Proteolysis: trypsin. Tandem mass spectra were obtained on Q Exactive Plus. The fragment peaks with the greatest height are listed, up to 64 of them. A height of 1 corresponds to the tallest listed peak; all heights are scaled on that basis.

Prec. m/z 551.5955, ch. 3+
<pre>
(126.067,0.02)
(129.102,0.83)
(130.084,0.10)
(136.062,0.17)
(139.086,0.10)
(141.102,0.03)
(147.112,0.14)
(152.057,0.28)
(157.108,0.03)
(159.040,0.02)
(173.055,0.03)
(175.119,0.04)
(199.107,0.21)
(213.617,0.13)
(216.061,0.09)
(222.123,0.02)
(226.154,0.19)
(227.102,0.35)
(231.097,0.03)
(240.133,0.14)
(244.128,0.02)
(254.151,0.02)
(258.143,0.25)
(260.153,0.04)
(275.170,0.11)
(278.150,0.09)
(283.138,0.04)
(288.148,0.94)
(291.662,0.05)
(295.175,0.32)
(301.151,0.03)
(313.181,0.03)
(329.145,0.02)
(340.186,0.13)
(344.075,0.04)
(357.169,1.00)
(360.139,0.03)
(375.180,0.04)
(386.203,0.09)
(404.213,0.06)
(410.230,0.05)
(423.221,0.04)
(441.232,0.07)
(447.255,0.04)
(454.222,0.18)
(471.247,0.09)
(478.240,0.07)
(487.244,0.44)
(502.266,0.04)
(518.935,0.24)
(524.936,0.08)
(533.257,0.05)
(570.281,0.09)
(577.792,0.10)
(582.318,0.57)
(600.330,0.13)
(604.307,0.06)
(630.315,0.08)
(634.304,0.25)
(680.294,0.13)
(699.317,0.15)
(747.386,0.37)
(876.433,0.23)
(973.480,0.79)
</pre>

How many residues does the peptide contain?
It contains 13 residues.

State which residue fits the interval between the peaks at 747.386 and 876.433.
The distance between the peaks is 129.047, which fits the residue mass of glutamate (E), 129.043.

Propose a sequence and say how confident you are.
#1 RMS[Phospho]PKPELTEEQK [99%]

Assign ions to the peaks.
129.10,y1-H2O
130.08,y1-NH3
147.11,y1
199.11,internal PE-CO
226.15,internal PK
227.10,internal PE
231.10,internal TE
258.14,y2-NH3
260.15,a2
275.17,y2
288.15,b2
291.66,b5-H3PO4++
340.19,b6-H3PO4++
357.17,b3-H3PO4
360.14,internal TEE
386.20,y3-H2O
404.21,y3
441.23,internal PELT
454.22,b4-H3PO4
478.24,y8-H2O++
487.24,y8++
518.94,parent-H3PO4+++
533.26,y4
582.32,b5-H3PO4
634.30,y5
680.29,b5
699.32,internal PELTEE
747.39,y6
876.43,y7
973.48,y8

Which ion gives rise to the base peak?
The signal at m/z 357.169 is annotated b3-H3PO4: the first 3 residues (RMS), charge 1+ after loss of phosphoric acid.